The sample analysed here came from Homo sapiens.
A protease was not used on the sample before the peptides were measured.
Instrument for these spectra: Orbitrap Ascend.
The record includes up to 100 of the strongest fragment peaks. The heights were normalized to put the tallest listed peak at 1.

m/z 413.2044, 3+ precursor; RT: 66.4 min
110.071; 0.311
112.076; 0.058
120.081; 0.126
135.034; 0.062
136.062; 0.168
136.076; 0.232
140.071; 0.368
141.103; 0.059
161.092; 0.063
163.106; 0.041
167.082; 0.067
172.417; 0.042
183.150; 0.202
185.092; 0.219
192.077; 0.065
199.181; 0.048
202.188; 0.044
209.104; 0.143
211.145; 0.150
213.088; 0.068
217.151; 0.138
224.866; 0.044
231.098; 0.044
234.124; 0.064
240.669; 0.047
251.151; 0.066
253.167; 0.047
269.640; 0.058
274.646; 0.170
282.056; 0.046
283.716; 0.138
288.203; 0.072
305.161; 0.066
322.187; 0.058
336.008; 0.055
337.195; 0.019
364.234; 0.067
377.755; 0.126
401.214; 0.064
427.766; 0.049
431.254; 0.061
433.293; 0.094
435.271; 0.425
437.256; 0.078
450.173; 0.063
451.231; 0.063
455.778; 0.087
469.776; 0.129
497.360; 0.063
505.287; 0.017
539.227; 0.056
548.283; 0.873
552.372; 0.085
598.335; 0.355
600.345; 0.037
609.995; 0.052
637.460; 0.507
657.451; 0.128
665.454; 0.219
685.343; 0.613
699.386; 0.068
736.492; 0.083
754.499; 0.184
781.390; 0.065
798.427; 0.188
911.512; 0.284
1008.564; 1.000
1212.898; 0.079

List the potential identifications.
1. AHDGSATYLRF, 99%

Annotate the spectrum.
110.071 [Imm-H], 120.081 [Imm-F], 136.076 [Imm-Y], 209.104 [b2], 305.161 [y2-17], 322.187 [y2], 435.271 [y3], 450.173 [b5-18], 539.227 [b6], 598.335 [y4], 699.386 [y5]
Likely also present: ETPLLHPERF, charge 3, m/z 413.56; its peaks: 231.098 [b2], 451.231 [y3], 548.283 [y4], 685.343 [y5], 798.427 [y6], 911.512 [y7], 1008.564 [y8]